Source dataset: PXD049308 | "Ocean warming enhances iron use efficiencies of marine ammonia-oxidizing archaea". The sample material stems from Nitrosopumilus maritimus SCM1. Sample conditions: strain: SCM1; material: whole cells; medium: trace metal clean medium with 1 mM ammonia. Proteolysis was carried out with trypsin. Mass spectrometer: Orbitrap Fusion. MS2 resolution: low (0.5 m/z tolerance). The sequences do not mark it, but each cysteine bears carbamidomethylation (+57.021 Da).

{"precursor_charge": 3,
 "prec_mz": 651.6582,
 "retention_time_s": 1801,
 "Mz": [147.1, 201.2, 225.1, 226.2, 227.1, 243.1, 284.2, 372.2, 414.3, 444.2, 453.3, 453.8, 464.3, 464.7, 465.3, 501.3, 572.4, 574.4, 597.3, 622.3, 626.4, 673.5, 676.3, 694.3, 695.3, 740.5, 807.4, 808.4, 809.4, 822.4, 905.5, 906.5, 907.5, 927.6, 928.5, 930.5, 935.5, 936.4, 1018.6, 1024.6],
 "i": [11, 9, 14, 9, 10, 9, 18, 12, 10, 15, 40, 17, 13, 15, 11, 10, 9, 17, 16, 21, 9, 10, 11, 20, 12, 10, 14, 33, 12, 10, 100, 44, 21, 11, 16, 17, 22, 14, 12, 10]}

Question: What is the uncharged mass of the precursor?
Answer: 1951.953 Da; that is (m/z − 1.00728) times 3.

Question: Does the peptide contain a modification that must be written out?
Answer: Negative.

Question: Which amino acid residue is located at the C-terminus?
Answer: Lysine, K.

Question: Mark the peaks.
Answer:
y1	147.1
b2	201.2
y2	284.2
y8-H2O++	444.2
y8++	453.3
y5	597.3
b6-H2O	676.3
b6	694.3
b7	807.4
y7	808.4
y7 M+1	809.4
y8	905.5
y8 M+1	906.5
b8	935.5
b8 M+1	936.4
y9	1018.6

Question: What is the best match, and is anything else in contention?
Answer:
#1 ISGCEFLQLPPNPTDHK	0.99